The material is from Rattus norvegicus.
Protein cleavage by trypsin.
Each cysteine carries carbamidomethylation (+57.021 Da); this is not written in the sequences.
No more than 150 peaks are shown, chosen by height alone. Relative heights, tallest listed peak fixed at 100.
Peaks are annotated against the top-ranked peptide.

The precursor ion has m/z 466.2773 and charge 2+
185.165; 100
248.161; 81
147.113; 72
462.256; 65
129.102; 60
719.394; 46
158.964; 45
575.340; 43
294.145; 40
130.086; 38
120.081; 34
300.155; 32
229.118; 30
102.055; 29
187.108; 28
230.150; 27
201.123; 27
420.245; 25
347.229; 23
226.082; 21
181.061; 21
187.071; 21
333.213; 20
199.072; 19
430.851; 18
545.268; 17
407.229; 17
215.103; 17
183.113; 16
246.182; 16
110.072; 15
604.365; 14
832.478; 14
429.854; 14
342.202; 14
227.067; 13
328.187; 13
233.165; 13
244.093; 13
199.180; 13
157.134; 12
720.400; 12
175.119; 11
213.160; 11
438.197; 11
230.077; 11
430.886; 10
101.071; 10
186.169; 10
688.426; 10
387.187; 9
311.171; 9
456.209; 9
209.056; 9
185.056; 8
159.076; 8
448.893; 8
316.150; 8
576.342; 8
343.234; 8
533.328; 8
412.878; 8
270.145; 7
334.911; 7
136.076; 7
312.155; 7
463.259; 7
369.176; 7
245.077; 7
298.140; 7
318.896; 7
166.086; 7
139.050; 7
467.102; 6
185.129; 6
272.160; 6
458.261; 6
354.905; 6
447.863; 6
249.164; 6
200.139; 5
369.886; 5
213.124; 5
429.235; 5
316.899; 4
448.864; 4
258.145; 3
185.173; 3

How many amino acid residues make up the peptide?
Residue count: 9.

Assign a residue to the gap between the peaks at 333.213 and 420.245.
Delta = 87.032; match: serine (S) (residue mass 87.032).

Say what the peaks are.
- y1-H2O, 129.102
- y1-NH3, 130.086
- y1, 147.113
- a2, 185.165
- a2 iso1, 186.169
- b2, 213.160
- y2, 246.182
- int. ALS, 272.160
- int. LDA, 300.155
- b3, 328.187
- y3, 333.213
- int. DALS, 387.187
- y4, 420.245
- y5, 533.328
- y6, 604.365
- y7, 719.394
- y7 iso1, 720.400
- y8, 832.478

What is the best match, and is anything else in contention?
VLDALSSVK
Probability: 0.99

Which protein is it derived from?
Carbonic anhydrase 1 (Ca1, B0BNN3), residues 161 to 169.

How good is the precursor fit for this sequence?
From the calculated m/z, 466.2766, an error of +1.6 ppm follows.

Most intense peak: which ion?
The signal at m/z 185.165 corresponds to a2, namely the first 2 residues (VL), charge 1+, minus CO.